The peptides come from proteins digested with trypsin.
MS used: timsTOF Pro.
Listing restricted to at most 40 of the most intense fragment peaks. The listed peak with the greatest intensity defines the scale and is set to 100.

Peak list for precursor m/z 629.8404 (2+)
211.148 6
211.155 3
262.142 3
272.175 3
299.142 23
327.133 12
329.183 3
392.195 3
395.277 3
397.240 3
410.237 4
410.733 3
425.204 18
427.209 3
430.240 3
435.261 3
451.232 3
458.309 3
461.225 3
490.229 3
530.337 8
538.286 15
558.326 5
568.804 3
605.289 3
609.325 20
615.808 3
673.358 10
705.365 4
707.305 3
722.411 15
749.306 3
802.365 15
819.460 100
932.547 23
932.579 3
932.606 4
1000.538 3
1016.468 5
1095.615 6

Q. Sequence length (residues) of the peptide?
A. 10 residues.

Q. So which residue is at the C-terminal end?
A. K, that is, lysine.

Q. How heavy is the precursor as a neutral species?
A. First m/z − 1.00728, then × 2: 1257.666 Da.

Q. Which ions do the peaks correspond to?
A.
- y2 +DK, 262.14
- y3 +Y, 425.20
- y4 +L, 538.29
- y5 +A, 609.33
- y6 +L, 722.41
- y7 +P, 819.46
- y7²⁺, 410.24
- y8 +I, 932.55
- y9 +Y, 1095.62
- b2 +YY, 327.13
- a2, 299.14
- int PLALY, 558.33
- int PLALYD, 673.36

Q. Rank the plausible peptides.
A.
1. YYIPLALYDK, 99%

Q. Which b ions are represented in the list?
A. b2.